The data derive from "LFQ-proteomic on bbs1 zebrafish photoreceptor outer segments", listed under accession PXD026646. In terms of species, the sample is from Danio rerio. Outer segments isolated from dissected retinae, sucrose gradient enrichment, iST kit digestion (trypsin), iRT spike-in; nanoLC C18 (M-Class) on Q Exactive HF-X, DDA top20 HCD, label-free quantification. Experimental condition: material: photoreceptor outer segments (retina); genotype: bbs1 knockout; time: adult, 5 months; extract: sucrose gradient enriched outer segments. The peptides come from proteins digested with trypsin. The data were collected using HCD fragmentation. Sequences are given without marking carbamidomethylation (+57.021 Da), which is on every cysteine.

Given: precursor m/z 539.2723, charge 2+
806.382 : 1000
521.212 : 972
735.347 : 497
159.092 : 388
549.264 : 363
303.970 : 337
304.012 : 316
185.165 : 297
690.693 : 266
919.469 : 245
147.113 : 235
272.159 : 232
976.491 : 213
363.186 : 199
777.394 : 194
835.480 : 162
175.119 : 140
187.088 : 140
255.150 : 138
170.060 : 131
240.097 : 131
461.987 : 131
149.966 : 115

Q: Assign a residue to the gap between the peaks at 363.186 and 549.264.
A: The gap equals 186.078 and corresponds to tryptophan (W), which has a residue mass of 186.079.

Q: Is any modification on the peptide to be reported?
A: The answer is no.

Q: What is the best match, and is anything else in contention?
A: TGIAWWTDK
Probability correct: 99%

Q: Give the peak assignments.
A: 147.113 -> y1, 363.186 -> y3, 549.264 -> y4, 735.347 -> y5, 806.382 -> y6, 919.469 -> y7, 976.491 -> y8, 272.159 -> b3, 159.092 -> Imm-W

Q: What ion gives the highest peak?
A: Ion y6 is the peak at m/z 806.382: the last 6 residues (AWWTDK), charge 1+.